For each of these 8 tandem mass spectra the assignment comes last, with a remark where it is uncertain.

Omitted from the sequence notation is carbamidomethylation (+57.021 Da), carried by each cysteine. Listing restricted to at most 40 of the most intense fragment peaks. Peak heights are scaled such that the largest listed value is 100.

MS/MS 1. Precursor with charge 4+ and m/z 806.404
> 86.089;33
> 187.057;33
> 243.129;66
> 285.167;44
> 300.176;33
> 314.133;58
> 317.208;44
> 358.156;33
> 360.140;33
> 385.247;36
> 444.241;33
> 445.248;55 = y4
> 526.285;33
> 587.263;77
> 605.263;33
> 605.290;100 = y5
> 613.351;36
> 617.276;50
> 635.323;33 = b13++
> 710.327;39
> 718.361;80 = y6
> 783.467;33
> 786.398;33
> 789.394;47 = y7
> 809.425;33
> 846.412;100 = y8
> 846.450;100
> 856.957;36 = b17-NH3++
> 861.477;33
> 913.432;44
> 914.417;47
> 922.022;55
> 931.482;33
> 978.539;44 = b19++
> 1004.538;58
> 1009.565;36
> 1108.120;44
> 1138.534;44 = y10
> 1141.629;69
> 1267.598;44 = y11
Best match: APSGLQGPPQAHQFISLLLEEYGALCQAAR
Posterior probability: 90%
Taxon: Homo sapiens

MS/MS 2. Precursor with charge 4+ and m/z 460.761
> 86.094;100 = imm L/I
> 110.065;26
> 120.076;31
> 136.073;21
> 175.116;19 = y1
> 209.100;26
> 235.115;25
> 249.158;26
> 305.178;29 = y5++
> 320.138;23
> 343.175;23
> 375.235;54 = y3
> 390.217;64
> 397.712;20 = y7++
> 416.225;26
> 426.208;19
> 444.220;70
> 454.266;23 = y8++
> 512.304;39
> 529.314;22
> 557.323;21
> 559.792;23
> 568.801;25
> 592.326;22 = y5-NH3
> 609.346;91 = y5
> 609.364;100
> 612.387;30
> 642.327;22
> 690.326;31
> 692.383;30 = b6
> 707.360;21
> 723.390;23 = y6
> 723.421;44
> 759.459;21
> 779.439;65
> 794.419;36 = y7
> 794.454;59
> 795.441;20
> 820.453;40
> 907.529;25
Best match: LQAHLEQLLANPHSLR
Posterior probability: 90%
Taxon: Homo sapiens

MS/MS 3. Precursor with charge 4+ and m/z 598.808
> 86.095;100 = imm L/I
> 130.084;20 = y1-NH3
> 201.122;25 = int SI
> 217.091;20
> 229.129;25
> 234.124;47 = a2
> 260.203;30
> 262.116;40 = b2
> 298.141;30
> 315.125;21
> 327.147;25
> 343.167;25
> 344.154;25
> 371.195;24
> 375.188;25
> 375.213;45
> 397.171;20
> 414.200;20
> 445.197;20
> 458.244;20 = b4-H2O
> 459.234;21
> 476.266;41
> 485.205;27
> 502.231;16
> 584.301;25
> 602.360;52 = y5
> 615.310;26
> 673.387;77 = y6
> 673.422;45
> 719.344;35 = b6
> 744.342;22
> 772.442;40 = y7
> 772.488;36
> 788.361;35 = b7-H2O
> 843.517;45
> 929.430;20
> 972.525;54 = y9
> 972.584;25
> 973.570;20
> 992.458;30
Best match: NFLTQDSADLDSIEAVANEVLK
Posterior probability: 90%
Taxon: Homo sapiens

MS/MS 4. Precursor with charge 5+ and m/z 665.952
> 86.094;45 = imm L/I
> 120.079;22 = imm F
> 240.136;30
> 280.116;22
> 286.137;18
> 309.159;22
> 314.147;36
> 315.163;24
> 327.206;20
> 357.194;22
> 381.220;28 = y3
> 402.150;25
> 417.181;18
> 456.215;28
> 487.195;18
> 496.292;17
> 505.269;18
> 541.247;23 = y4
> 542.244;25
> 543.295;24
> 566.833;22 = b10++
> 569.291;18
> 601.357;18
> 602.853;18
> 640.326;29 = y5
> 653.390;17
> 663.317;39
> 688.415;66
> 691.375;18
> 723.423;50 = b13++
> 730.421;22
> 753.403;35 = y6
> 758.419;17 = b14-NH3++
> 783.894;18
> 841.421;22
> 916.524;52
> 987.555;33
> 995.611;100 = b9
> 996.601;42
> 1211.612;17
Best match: RLTPISVLDHALESLDNLRPGDCIVCFSK
Posterior probability: 60%

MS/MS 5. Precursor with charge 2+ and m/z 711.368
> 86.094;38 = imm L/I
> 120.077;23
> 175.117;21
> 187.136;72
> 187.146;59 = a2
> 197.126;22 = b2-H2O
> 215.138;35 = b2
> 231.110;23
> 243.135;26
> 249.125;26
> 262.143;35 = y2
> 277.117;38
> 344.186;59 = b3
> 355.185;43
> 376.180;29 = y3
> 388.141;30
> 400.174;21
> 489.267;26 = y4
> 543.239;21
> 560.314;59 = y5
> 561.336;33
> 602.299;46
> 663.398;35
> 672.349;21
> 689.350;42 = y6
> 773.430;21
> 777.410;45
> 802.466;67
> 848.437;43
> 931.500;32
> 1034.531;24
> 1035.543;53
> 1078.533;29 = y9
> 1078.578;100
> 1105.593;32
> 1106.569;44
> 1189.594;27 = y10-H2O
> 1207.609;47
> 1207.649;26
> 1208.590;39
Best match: TLEFELEALNDK
Posterior probability: 99%
Taxon: Homo sapiens

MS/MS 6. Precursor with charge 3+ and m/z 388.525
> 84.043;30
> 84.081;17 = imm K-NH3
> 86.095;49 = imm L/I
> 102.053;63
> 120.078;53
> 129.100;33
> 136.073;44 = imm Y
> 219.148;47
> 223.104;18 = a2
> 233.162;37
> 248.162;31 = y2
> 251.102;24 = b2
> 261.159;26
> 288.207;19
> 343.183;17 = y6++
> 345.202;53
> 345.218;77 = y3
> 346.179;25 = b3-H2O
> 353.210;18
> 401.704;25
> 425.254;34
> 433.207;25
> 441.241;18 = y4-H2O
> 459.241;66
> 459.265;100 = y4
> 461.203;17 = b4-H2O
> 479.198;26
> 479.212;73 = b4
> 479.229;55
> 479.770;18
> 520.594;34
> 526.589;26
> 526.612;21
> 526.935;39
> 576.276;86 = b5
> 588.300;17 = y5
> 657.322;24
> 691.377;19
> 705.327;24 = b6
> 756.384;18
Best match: YSLDPENPTK
Posterior probability: 99%
Taxon: Homo sapiens

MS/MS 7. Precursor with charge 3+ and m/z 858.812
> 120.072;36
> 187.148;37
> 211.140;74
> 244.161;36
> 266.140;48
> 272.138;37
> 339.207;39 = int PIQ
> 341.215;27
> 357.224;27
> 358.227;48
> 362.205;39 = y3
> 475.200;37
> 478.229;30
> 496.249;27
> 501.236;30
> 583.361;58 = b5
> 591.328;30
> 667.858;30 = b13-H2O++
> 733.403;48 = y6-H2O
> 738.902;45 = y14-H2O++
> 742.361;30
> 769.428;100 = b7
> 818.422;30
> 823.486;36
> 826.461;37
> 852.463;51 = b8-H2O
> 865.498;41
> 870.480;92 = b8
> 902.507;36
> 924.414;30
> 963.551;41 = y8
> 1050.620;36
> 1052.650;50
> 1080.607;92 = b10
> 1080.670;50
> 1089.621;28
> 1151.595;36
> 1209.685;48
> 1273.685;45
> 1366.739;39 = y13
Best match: RAELLGETPIQGSATSVLEFLSQK
Posterior probability: 90%
Taxon: Homo sapiens

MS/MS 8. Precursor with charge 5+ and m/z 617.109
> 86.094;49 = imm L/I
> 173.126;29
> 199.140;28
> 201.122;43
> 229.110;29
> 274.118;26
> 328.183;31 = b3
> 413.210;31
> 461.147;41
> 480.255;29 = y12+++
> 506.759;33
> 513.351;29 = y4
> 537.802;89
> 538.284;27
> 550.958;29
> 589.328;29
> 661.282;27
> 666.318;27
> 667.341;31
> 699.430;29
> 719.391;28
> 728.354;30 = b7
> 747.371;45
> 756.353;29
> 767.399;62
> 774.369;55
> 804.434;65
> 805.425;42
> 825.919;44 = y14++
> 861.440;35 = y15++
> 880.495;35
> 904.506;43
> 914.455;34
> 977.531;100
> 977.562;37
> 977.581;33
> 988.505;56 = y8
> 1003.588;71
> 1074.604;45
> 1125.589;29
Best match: VVETDPSPYCIVAPDTVIHCEGEPIKR
Posterior probability: 90%
Taxon: Homo sapiens

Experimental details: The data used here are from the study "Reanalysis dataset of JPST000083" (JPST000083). The specimen is from Homo sapiens. iPSC protein digest analysed without prefractionation on a two-meter monolithic silica C18 capillary column coupled to a TripleTOF 5600; data searched with ProteinPilot, X!Tandem and Comet against UniProt/Swiss-Prot human. Cleaved with trypsin. Measurements were performed with TripleTOF 5600 as the instrument.